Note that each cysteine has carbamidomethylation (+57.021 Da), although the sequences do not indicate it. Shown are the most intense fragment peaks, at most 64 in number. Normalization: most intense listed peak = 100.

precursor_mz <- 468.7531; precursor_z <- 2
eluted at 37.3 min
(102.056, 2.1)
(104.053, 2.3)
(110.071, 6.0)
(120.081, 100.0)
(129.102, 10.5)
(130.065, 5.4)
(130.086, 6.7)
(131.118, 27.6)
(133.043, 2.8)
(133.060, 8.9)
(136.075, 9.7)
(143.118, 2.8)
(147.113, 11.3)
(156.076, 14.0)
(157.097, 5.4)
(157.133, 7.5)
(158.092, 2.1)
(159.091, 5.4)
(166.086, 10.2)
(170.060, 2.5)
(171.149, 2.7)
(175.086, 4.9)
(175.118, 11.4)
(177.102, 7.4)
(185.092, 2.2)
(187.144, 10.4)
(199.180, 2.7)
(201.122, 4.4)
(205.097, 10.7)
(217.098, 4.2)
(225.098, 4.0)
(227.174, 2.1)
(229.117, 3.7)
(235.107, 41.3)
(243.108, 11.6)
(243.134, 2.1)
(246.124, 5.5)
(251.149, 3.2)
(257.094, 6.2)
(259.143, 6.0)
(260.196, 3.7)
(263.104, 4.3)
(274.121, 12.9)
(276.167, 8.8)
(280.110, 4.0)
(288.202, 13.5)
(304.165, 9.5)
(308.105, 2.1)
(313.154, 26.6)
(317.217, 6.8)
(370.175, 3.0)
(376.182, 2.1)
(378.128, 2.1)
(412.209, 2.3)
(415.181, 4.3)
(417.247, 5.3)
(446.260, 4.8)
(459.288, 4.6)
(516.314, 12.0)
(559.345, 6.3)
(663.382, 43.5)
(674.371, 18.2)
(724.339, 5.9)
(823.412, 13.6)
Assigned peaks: y1 (175.118), y2 (288.202), y3 (417.247), y4 (516.314), y5 (663.382), y6 (823.412), y6++ (412.209), b2 (274.121), y1-NH3 (158.092), a2 (246.124), Imm-E (102.056), Imm-F (120.081), Imm-C(cam) (133.043)
Likeliest peptide: LCFVELR
Assignment confidence: almost certain, 99%
Other possibilities: none
PTMs: only the fixed ones
Formula: C42H69N11O11S
Precursor error: +1.9 ppm
Intensity explained: 37%
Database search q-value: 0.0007
Residues the ladder does not order: none
Likely interfering peptide: DFDLEGLK (2+, m/z 468.74): y1 (147.113), y2 (260.196), b2 (263.104), y3 (317.217), b3 (378.128), y4 (446.260), y5 (559.345), y6 (674.371)

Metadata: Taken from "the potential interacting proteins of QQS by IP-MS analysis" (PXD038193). The sample comes from Arabidopsis thaliana. Sample details: material: anthers; time: flower stage 12-15; genotype: QQS overexpression (35S:QQS-GFP); extract: anti-GFP immunoprecipitation. The protease here was trypsin. Spectra were acquired by HCD fragmentation; the instrument was LTQ.